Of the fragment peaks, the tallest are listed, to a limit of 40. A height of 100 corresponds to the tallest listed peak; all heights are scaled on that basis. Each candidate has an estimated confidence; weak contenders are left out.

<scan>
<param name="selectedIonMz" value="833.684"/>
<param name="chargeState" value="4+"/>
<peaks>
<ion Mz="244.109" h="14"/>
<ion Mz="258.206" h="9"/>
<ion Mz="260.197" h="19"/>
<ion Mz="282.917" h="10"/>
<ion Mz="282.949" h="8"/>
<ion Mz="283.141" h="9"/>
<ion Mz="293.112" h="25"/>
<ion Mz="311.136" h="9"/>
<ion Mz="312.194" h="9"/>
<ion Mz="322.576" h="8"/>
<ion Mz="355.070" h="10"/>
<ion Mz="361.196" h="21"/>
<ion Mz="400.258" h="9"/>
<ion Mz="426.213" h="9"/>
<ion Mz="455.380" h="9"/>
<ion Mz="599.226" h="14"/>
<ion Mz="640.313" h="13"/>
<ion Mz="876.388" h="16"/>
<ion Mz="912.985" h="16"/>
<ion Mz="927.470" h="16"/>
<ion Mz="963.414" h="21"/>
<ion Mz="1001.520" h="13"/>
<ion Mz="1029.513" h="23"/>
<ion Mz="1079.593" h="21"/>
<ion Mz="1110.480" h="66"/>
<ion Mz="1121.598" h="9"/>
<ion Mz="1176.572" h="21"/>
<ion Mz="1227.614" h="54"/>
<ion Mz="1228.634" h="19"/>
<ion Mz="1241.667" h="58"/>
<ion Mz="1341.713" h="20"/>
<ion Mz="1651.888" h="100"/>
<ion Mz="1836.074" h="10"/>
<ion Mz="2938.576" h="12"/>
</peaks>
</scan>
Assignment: VLVGGRPVAGDGYFYEPTIISNVGHEMNVLK
How sure: 0.60
Other possibilities: none
What each peak is:
260.197 → y2
927.470 → y8
1227.614 → y11
1651.888 → y15
1241.667 → b13
312.194 → int(PTI)

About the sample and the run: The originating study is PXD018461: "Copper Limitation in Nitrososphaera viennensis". The biological material was derived from Nitrososphaera viennensis EN76. Sample details: strain: EN76; material: cells; treatment: copper limitation (TETA chelator); time: 13 days; extract: TRIzol protein extract. Protease for the digest: trypsin. The instrument used was Q Exactive Plus. Fragment peaks have been charge-reduced to 1+ wherever their charge could be determined.